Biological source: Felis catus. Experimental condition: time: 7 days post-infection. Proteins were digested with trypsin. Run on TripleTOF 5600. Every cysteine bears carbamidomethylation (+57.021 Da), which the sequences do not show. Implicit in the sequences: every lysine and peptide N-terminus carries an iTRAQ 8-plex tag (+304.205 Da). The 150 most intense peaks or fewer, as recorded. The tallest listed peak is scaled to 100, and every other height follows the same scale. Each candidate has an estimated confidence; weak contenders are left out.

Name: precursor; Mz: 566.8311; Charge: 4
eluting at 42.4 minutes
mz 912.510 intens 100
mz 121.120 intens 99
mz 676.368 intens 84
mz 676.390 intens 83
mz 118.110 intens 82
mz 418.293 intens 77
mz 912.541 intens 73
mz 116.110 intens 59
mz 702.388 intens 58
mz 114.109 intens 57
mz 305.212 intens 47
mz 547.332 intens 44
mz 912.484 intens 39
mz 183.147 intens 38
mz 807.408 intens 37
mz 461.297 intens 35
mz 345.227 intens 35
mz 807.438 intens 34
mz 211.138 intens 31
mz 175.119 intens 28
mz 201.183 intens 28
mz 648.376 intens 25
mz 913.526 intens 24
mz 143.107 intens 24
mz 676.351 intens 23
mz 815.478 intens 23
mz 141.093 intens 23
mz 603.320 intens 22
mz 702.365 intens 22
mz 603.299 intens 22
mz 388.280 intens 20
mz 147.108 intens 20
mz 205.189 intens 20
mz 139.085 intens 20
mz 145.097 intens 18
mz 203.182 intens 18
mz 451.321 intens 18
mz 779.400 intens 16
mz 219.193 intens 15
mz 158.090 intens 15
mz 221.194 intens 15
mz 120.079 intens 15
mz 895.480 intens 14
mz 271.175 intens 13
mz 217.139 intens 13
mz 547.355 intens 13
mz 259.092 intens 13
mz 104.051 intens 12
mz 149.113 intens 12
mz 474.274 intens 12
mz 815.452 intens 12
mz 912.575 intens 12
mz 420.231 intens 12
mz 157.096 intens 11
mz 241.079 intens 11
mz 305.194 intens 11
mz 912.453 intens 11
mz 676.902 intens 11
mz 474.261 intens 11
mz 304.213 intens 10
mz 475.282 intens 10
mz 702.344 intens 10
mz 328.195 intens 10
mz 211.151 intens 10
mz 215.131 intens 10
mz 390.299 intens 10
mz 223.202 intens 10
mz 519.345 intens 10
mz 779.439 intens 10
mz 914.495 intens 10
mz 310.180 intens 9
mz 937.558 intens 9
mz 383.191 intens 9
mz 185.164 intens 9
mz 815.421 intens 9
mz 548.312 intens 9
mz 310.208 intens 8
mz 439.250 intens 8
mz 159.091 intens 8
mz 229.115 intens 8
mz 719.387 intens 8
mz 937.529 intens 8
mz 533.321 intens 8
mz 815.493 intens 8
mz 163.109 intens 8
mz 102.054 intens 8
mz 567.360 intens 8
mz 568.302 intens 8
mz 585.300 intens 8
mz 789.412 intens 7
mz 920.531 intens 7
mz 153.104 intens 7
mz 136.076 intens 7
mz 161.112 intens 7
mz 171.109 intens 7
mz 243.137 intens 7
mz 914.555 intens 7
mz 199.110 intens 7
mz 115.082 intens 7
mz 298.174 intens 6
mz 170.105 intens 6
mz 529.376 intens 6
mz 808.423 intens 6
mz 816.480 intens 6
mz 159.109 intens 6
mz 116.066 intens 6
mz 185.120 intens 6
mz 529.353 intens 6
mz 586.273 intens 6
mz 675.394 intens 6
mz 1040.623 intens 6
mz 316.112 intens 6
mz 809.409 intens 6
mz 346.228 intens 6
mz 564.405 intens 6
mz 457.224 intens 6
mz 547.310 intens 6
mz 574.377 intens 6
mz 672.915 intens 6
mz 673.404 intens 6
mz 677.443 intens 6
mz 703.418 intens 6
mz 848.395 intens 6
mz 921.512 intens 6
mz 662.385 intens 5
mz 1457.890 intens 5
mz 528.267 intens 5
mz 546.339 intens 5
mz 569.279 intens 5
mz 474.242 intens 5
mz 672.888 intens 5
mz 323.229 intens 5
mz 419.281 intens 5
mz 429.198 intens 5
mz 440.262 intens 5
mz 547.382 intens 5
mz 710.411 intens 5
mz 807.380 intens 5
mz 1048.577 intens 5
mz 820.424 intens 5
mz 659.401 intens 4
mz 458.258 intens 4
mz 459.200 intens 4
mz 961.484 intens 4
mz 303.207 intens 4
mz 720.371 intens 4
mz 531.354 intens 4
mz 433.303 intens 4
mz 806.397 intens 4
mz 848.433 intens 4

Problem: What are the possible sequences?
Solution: LEEMLKPLVEEGLR (high, 99%)

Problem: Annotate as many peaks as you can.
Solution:
102.054 immonium E
104.051 immonium M
114.109 tag reporter
116.110 tag reporter
118.110 tag reporter
121.120 tag reporter
158.090 y(1)-NH3
175.119 y(1)
271.175 y(2)-NH3
305.212 tag ion
310.208 int(PLV)
316.112 int(EEG)
328.195 y(3)-NH3
345.227 y(3)
346.228 y(3)+i
390.299 a(1)
418.293 b(1)
429.198 int(EEGL)
439.250 int(PLVE)
474.261 y(4)
519.345 a(2)
547.332 b(2)
585.300 y(5)-H2O
586.273 y(5)-NH3
603.320 y(5)
648.376 a(3)
672.915 y(9)(2+)
676.390 b(3)
676.902 b(6)(2+)
702.388 y(6)
789.412 b(4)-H2O
807.408 b(4)
815.452 y(7)
895.480 y(8)-NH3
912.510 y(8)
1457.890 y(10)